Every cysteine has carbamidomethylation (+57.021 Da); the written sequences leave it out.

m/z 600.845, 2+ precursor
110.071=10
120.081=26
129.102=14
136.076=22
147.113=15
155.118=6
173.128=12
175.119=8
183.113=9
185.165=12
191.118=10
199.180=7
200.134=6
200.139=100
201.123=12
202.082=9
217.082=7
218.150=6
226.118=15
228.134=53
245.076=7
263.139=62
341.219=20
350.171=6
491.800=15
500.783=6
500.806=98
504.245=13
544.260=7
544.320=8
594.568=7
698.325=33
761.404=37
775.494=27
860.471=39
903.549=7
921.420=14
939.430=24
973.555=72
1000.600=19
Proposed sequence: NILVSEDLVAK
Confidence: high, 99%
Also possible: none in contention
Modified residues: none; Calculated monoisotopic mass: 1199.6762 Da; Share of listed intensity explained: 43%; Taxon: Homo sapiens; Precursor neutral mass: 1199.675 Da; Order taken from the database: N1-I2, S5-V9
Fragment annotation: [(147.113, "y1"), (218.150, "y2"), (761.404, "y7"), (860.471, "y8"), (973.555, "y9"), (228.134, "b2"), (341.219, "b3"), (129.102, "y1-H2O"), (201.123, "y2-NH3"), (200.139, "a2"), (217.082, "internal-SE"), (245.076, "internal-ED")]

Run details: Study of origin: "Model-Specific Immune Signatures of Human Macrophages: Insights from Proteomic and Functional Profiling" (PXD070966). The sample was obtained from Homo sapiens. The study compares the proteomes of primary human blood monocyte-derived macrophages with the macrophage-like cell line models THP-1 and BLaER1. Cells were left untreated or stimulated with IFN-gamma or IL-4 for 6, 24 or 48 hours and analysed by label-free proteomics alongside metabolic assays. These runs are primary macrophages from one donor, IFN-gamma-stimulated or untreated at 48 hours. Cells lysed in RIPA buffer with protease and phosphatase inhibitors; 25 µg protein digested with the iST kit (trypsin, 2 h) on a PreON robot; label-free LC-MS/MS on an Orbitrap Exploris 480. Sample details: material: PBMC-derived macrophages; treatment: IFN-gamma; dose: 10 ng/mL; time: 48 h; medium: RPMI-1640 with 5% human serum and M-CSF. Digest: trypsin. Acquired on Orbitrap Exploris 480 with HCD.